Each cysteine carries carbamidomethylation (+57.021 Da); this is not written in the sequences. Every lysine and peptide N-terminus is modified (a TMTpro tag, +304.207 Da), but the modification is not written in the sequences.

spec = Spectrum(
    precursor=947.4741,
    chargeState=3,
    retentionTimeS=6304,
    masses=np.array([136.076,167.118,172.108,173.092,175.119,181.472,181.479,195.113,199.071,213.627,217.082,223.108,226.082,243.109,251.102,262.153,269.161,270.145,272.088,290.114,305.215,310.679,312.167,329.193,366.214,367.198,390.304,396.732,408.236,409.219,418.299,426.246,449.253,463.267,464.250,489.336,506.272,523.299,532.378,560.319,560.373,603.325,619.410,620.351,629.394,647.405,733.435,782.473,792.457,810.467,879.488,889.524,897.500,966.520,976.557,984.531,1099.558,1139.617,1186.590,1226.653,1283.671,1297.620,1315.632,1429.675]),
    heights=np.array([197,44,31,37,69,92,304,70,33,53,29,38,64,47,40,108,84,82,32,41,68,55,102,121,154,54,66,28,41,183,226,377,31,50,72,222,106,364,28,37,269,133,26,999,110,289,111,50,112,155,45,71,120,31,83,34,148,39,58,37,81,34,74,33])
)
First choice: LAASYSSDSENQGSYSGVIPPPPGR
Assignment confidence: secure
Could also be: n/a
PTMs: only the fixed ones
Calculated monoisotopic mass: 2839.3949 Da
Precursor mass error: +2.0 ppm
Matched intensity: 83%
From protein: RalBP1-associated Eps domain-containing protein 1 (Reps1, O54916)
Organism: Mus musculus
Order not shown by the fragments: G17-V18, P23-G24
Peak identities:
m/z 136.076: Imm-Y
m/z 167.118: internal PP-CO
m/z 175.119: y1
m/z 195.113: internal PP
m/z 199.071: internal SE-H2O
m/z 213.627: y4²⁺
m/z 217.082: internal SE
m/z 223.108: internal SY-CO
m/z 243.109: internal NQ
m/z 251.102: internal SY
m/z 262.153: y5²⁺
m/z 305.215: cleaved tag
m/z 310.679: y6²⁺
m/z 312.167: y3-NH3
m/z 329.193: y3
m/z 390.304: a1
m/z 408.236: y4-H2O
m/z 409.219: y4-NH3
m/z 418.299: b1
m/z 426.246: y4
m/z 489.336: b2
m/z 506.272: y5-NH3
m/z 523.299: y5
m/z 532.378: a3
m/z 560.373: b3
m/z 603.325: y6-NH3
m/z 619.410: a4
m/z 620.351: y6
m/z 629.394: b4-H2O
m/z 647.405: b4
m/z 733.435: y7
m/z 782.473: a5
m/z 792.457: b5-H2O
m/z 810.467: b5
m/z 879.488: b6-H2O
m/z 889.524: y9
m/z 897.500: b6
m/z 966.520: b7-H2O
m/z 976.557: y10
m/z 984.531: b7
m/z 1099.558: b8
m/z 1139.617: y11
m/z 1186.590: b9
m/z 1226.653: y12
m/z 1283.671: y13
m/z 1297.620: b10-H2O
m/z 1315.632: b10
m/z 1429.675: b11

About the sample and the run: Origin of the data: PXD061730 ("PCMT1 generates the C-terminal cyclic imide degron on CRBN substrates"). The study's record names Homo sapiens and Mus musculus. Conditions of this sample: run type: fraction series; material: hippocampus; tmt channels: wild type and Crbn knockout mice (4 each); fraction: 7. The protease used was trypsin. Which instrument and fragmentation? Orbitrap Eclipse and HCD.